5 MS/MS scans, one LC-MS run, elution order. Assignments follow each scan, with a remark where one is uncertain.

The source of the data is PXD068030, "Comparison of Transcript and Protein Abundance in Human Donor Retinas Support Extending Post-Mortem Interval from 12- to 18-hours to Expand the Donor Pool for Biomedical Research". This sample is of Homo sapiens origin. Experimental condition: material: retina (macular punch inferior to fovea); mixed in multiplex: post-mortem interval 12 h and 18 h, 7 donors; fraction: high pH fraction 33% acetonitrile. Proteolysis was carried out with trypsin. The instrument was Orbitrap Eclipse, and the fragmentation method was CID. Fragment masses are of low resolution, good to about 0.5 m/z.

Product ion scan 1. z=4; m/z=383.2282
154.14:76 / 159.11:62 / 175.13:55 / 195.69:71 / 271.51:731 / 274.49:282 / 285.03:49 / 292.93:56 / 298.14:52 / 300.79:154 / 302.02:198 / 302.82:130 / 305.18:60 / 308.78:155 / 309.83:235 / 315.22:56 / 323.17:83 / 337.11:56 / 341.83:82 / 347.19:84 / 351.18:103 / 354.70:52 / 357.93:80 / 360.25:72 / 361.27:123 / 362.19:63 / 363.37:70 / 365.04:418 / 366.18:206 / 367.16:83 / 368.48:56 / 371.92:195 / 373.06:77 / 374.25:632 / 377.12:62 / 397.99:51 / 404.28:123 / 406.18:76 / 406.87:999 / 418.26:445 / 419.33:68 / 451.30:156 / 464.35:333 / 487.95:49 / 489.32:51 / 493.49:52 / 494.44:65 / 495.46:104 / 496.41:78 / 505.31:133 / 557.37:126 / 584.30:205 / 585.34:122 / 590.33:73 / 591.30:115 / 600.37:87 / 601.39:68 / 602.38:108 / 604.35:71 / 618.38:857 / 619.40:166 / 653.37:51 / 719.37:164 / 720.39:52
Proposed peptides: none found

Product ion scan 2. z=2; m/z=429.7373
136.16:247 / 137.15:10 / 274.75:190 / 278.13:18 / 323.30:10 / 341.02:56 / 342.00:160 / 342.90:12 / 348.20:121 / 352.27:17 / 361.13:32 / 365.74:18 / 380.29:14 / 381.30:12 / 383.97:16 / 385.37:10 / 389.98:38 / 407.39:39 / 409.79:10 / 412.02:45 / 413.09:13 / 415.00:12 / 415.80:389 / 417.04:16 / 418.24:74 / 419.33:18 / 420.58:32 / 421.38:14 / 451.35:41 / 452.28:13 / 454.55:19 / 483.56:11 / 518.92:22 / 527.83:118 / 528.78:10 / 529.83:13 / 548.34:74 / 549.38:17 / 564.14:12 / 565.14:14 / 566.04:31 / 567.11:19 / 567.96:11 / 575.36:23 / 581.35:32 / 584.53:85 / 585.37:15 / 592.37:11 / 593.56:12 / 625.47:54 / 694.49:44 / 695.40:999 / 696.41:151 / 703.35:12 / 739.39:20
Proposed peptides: unknown

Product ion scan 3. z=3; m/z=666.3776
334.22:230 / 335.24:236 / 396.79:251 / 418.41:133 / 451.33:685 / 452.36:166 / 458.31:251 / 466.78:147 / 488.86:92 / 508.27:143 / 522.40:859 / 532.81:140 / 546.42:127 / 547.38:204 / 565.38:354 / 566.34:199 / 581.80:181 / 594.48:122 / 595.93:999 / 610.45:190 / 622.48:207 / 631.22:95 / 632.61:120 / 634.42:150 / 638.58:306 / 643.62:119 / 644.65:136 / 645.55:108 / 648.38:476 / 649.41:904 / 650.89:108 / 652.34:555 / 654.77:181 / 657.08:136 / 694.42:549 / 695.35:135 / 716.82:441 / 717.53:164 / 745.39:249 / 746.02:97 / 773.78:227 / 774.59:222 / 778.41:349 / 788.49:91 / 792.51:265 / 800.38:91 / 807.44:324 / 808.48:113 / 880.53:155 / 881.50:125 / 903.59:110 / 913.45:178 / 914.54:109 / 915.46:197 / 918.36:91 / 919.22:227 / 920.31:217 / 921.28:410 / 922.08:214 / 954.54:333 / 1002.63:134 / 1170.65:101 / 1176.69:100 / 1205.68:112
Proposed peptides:
#1 (+304.21)-SC(+57.02)LLHQFIENK(+304.21): 0.85
#2 other: 0.15
Formula: C77[13C]14H147N19[15N]4O24S | Precursor mass error: +2.4 ppm | Explained intensity: 43%
Assignments: 451.33: y(1), 452.36: y(1) isotope, 458.31: b(5)^2, 522.40: b(6)^2, 547.38: y(2)-H2O, 565.38: y(2), 595.93: b(7)^2, 610.45: y(7)^2, 652.34: b(8)^2, 694.42: y(3), 695.35: y(3) isotope, 716.82: b(9)^2, 778.41: b(4), 807.44: y(4), 808.48: y(4) isotope, 915.46: b(5), 954.54: y(5)

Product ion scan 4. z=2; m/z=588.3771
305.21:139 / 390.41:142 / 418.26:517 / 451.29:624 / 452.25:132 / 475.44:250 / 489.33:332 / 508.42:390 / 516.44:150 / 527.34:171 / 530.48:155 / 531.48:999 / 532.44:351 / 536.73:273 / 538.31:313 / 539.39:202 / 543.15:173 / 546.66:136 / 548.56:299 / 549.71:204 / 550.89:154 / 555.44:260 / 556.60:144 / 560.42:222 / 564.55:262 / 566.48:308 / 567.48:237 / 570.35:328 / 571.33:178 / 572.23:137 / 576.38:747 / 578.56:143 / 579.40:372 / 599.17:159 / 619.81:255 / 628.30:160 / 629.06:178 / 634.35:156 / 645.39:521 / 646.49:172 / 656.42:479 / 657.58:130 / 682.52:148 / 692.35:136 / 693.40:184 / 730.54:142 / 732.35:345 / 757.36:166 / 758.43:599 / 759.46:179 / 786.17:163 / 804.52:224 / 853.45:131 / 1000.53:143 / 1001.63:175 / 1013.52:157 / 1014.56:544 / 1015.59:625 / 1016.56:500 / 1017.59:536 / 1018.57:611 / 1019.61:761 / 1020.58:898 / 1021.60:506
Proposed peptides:
#1 (+304.21)-LLPPYLR: 0.55
#2 other: 0.45
Assignments: 390.41: a(1), 418.26: b(1), 451.29: y(3), 452.25: y(3) isotope, 531.48: b(2), 532.44: b(2) isotope, 579.40: precursor-H2O^2, 628.30: b(3) or y(5)-NH3, 645.39: y(5), 646.49: y(5) isotope, 758.43: y(6), 759.46: y(6) isotope, 1001.63: b(6)

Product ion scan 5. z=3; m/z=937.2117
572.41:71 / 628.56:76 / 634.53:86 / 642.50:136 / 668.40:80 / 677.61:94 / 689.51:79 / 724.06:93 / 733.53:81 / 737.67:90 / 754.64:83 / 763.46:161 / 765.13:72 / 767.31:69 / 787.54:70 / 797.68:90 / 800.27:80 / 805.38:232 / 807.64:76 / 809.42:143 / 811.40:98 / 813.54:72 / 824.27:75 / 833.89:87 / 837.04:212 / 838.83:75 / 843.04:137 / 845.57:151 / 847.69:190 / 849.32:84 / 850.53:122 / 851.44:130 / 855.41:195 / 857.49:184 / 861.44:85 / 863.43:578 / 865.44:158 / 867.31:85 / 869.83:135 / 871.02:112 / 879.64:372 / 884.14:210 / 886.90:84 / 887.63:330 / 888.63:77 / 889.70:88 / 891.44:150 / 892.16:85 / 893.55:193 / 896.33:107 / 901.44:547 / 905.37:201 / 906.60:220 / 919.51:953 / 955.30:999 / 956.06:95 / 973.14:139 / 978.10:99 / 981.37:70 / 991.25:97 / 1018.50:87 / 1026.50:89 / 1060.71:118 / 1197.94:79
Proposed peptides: not identified